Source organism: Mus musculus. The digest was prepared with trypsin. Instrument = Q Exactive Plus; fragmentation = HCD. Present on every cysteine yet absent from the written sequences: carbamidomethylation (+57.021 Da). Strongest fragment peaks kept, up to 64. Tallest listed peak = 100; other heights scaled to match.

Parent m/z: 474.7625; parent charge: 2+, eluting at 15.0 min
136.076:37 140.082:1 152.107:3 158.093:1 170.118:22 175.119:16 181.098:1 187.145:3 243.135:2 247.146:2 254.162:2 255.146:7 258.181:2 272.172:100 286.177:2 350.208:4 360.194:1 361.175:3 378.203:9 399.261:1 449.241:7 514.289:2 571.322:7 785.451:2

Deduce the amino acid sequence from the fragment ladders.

A precursor at m/z 474.7625 with charge 2+ means a neutral mass of 947.510 Da.

y ladder (C-terminus first), start = water + proton (19.018):
y1 175.119: +156.101 = R
y2 272.172: +97.053 = P
y? 571.322: +299.150 = possibly L/I + W (order not shown)
y? 785.451: +214.129 = possibly L/I + T (order not shown)
The gap from the last y ion to the whole peptide (MH+) is 163.07, which corresponds to Y

The b-ion series, read from the N-terminus, with a start of 1.007 (one proton):
b? 378.203: +377.196 = residues left unassigned
b? 449.241: +71.038 = A

Given the precursor mass, the b ion at 449.241 and the y ion at 272.172 break bonds that are 228.11 apart: possibly D + L/I, or E + V, or M + P (order not shown)

Combined: Y<gap 214.129>A<gap 228.11>PR. These steps give only the mass of each gap.

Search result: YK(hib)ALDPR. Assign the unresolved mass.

Gap 214.129 -> K(hib) (214.132)
Gap 228.11 -> LD (228.111)
The whole peptide comes to 947.508 Da, against 947.510 measured.

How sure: 0.90
Peak assignments:
- 272.172: y2+
- 136.076: imm(Y)
- 175.119: y1+
- 378.203: b2+
- 449.241: b3+
- 571.322: y5+
- 255.146: y2-NH3+
- 350.208: a2+
- 361.175: b2-NH3+
- 254.162: y2-H2O+
- 785.451: y6+
- 514.289: internal K(hib)ALD
- 258.181: internal K(hib)A-CO
- 286.177: internal K(hib)A
- 158.093: y1-NH3+
- 399.261: internal K(hib)AL
- 360.194: b2-H2O+